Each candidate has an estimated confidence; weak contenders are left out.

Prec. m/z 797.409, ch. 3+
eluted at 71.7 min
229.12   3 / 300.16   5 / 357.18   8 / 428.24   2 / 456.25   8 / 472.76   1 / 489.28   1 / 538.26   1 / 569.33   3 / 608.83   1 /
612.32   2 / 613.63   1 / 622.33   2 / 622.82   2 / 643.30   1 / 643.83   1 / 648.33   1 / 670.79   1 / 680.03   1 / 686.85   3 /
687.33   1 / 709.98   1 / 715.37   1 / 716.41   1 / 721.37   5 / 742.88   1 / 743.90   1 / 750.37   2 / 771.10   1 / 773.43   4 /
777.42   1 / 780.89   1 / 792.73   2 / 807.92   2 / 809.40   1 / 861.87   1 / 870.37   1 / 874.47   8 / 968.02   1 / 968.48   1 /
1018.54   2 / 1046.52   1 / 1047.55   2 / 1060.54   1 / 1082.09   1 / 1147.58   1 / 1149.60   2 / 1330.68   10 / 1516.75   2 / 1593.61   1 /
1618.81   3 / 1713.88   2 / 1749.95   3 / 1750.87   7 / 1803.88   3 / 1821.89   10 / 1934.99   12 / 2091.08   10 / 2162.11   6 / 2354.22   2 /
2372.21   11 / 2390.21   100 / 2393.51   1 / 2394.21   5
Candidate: [Formyl]-SLAGVIAHEISHSWTGNLVTNR, probability 85%; alternatively other, probability 15%
Modifications: formylation on the N-terminus | Elemental formula: C104H164N32O33 | Matched intensity: 74% | Precursor neutral mass: 2389.205 Da
Peak identities: 229.12 (b2); 300.16 (b3); 357.18 (b4); 456.25 (b5); 489.28 (y4); 569.33 (b6); 622.33 (b12^2); 716.41 (y6); 721.37 (y20^3); 742.88 (y13^2); 773.43 (y7); 777.42 (b8); 809.40 (b15^2); 874.47 (y8); 1060.54 (y9); 1147.58 (y10); 1330.68 (b13); 1516.75 (b14); 1750.87 (y15); 1803.88 (y16-18); 1821.89 (y16); 1934.99 (y17); 2091.08 (y19); 2162.11 (y20); 2390.21 (parent)

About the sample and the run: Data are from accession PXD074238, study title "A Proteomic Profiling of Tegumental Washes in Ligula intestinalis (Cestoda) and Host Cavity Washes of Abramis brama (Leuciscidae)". Peptides were generated by digestion with trypsin. Tandem mass spectra were obtained on timsTOF Pro.